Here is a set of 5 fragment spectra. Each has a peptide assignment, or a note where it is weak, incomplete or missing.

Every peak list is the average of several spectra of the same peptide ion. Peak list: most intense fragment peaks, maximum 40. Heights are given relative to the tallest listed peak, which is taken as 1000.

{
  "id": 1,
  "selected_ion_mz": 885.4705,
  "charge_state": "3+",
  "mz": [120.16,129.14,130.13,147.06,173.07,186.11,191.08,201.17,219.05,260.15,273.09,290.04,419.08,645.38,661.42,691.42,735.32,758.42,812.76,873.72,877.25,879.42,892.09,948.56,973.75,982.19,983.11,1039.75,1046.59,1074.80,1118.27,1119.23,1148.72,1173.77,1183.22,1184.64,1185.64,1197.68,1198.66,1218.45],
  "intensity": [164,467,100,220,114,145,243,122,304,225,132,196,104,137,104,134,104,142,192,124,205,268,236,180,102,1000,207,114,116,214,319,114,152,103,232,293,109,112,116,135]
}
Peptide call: AFAESGKPIASIC[+57.0215]HGQ[+0.9840]QILSAAGVLK
Confidence: 50%
Not ruled out: AFAESGKPIASIC[+57.0215]HGQQ[+0.9840]ILSAAGVLK (confidence 45%)
Annotation for the leading candidate: 120.16 [imm. F] | 129.14 [y1-H2O] | 147.06 [y1] | 191.08 [a2] | 219.05 [b2] | 260.15 [y2] | 290.04 [b3] | 419.08 [b4] | 645.38 [y7] | 691.42 [b7] | 735.32 [b14^2] | 758.42 [y8] | 812.76 [y24^3] | 877.25 [y17^2] | 879.42 [p-H2O^3] | 982.19 [y19^2] | 1046.59 [y20^2] | 1118.27 [y22^2] | 1148.72 [b23^2] | 1183.22 [y23^2] | 1185.64 [y12] | 1218.45 [y24^2]

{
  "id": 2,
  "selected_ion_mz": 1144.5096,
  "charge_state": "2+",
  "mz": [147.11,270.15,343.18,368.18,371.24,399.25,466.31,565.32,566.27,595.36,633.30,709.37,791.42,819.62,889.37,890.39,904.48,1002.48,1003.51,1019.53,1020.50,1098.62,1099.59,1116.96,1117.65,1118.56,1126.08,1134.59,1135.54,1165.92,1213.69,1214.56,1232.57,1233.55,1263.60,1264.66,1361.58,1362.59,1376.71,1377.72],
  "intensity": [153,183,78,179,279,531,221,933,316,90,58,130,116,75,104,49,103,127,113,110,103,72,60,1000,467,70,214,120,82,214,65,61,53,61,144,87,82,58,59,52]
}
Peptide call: AREPS[+79.9663]PEIDDELFNEVYGK
Confidence: 90%
Not ruled out: -
PTMs: phosphorylation on S5 | Order not fixed by the main ion series: A1-D9, E11-F13, V16-G18
Annotation: 147.11 [y1] | 466.31 [y4] | 595.36 [y5] | 709.37 [y6] | 1098.62 [y9] | 1099.59 [y9 iso1] | 1213.69 [y10] | 1214.56 [y10 iso1]

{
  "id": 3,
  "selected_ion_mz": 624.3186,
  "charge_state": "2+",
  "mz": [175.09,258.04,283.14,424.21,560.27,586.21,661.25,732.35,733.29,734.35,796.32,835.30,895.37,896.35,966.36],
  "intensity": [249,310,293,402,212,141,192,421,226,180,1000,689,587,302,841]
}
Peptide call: APIAVATNEM[+15.9949]SK
Confidence: 90%
Not ruled out: -
PTMs: oxidation on M10 | Order not fixed by the main ion series: A1-I3, A6-K12
Annotation: 424.21 [a5] | 796.32 [y7] | 895.37 [y8] | 896.35 [y8 iso1] | 966.36 [y9]

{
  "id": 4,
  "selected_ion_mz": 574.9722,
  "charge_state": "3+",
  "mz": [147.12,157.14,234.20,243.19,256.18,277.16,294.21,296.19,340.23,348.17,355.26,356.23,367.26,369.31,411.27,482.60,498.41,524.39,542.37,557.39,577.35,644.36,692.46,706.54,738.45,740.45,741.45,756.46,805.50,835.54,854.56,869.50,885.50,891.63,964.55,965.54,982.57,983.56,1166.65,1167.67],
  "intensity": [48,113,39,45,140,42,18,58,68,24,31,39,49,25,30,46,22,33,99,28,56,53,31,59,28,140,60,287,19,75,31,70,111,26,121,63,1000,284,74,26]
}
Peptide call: ATAELAALPELTTEHR
Confidence: 90%
Not ruled out: -
PTMs: none | Order not fixed by the main ion series: A1-A3, E4-A6, A7-L8, L11-T12, T13-E14, H15-R16
Annotation: 157.14 [y1-H2O] | 294.21 [y2-H2O] | 355.26 [b4-H2O] | 524.39 [y4-H2O] | 542.37 [y4] | 557.39 [b6] | 706.54 [b14^2] | 738.45 [y6-H2O] | 740.45 [y13^2] | 756.46 [y6] | 885.50 [y7] | 964.55 [y8-H2O] | 982.57 [y8] | 983.56 [y8 iso1] | 1166.65 [y10] | 1167.67 [y10 iso1]

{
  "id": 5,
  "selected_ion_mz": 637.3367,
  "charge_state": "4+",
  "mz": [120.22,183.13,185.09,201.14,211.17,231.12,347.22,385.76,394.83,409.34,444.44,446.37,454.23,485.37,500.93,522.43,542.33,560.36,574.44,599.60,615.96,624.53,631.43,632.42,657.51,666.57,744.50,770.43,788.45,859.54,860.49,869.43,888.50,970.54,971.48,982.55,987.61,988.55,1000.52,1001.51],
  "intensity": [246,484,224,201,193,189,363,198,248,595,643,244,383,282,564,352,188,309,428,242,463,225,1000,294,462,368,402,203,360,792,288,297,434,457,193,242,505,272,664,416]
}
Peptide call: EGHHVLDVIFTTPIQDLGQVAEK
Confidence: 99%
Not ruled out: -
PTMs: none | Order not fixed by the main ion series: E1-H4, L6-D7, F10-T12, P13-I14, A21-K23
Annotation: 120.22 [imm. F] | 231.12 [b4^2] | 347.22 [y3] | 394.83 [b7^2] | 444.44 [b8^2] | 446.37 [y4] | 500.93 [b9^2] | 542.33 [b5-H2O] | 560.36 [b5] | 574.44 [y5] | 599.60 [y11^2] | 615.96 [b11-H2O^2] | 631.43 [y6] | 632.42 [y6 iso1] | 666.57 [b12-H2O^2] | 744.50 [y7] | 770.43 [b7-H2O] | 788.45 [b7] | 859.54 [y8] | 860.49 [y8 iso1] | 869.43 [b8-H2O] | 982.55 [b9-H2O] | 987.61 [y9] | 988.55 [y9 iso1] | 1000.52 [b9] | 1001.51 [b9 iso1]

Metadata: The sample is from Zea mays. The fragments were produced by HCD. Expect fragment mass errors of up to 0.5 m/z.